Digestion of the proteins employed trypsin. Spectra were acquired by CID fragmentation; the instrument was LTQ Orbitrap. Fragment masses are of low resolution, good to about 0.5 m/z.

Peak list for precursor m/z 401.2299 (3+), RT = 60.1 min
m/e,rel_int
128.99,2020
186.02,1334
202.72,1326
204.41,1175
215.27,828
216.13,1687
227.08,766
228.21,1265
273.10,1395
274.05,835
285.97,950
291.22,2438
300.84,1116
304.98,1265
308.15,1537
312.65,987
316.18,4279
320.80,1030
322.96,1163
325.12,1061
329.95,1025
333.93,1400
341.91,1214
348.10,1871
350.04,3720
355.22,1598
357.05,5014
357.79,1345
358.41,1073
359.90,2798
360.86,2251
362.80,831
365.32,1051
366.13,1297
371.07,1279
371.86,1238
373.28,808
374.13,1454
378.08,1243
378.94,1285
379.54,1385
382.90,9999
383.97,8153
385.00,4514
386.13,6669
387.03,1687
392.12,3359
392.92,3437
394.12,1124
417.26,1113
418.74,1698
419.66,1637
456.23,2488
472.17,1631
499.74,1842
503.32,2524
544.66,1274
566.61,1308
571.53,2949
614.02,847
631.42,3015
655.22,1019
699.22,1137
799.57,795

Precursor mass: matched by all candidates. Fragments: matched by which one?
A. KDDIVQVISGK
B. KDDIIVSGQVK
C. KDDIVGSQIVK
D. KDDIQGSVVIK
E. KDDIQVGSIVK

Answer: A

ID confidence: 99%
Ions assigned: 291.22 y3 +SGK; 503.32 y5 +VI; 631.42 y6 +Q; 316.18 y6 2+; 350.04 b6 2+; 456.23 b8 2+ +VI; 499.74 b9 2+ +S; 227.08 b2-NH3; 216.13 a2